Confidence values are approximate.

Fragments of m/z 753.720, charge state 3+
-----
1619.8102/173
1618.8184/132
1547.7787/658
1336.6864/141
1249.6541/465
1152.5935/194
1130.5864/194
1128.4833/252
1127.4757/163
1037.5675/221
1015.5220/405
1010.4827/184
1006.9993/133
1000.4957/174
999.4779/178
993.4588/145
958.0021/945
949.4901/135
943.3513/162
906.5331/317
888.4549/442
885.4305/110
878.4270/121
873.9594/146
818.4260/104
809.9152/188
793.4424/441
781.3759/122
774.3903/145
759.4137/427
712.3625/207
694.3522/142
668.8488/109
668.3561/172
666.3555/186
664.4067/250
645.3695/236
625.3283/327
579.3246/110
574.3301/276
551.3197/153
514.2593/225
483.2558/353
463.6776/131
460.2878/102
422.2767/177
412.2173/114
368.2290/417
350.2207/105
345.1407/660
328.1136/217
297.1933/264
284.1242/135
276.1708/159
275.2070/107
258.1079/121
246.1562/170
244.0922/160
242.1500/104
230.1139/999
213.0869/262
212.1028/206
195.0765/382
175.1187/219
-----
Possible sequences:
#1 TQDPAKAPNSPDMLEIEFKK | 90%
Mods: none | Matched intensity: 66% | Bond coverage: 15 of 19 | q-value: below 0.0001 | Taxon: Bos taurus | Stretches of unproven order: T1-Q2, P4-A5, P8-N9
Ion assignments: b2 (230.11), y17++ (958.00), b3 (345.14), y13 (1547.78), y10 (1249.65), y6 (793.44), internal-PAKA (368.23), y18++ (1015.52), y10++ (625.33), y7 (906.53), internal-PAK (297.19), b2-NH3 (213.09), y5 (664.41), y8 (1037.57), b3-NH3 (328.11), b7 (712.36), b2-H2O (212.10), y9 (1152.59), y14++ (809.92), b10 (1010.48), y3 (422.28), y14 iso1 (1619.81), internal-QD (244.09), internal-FK (276.17), y4 (551.32), y15++ (873.96), b10-NH3 (993.46), y13++ (774.39), b7-H2O (694.35), y11 (1336.69), internal-DPA (284.12), y17-NH3++ (949.49), y18-NH3++ (1007.00), y14 (1618.82), internal-DPAK (412.22), internal-PAKAPN (579.32), y11++ (668.85), y2 (275.21)

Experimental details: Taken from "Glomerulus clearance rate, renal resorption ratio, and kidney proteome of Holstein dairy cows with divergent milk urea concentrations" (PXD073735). Source organism: Bos taurus. Sample details: strain: German Holstein; material: kidney cortex and medulla; medium: total mixed ration, 15% crude protein. Enzyme: trypsin. Instrument used: Q Exactive HF.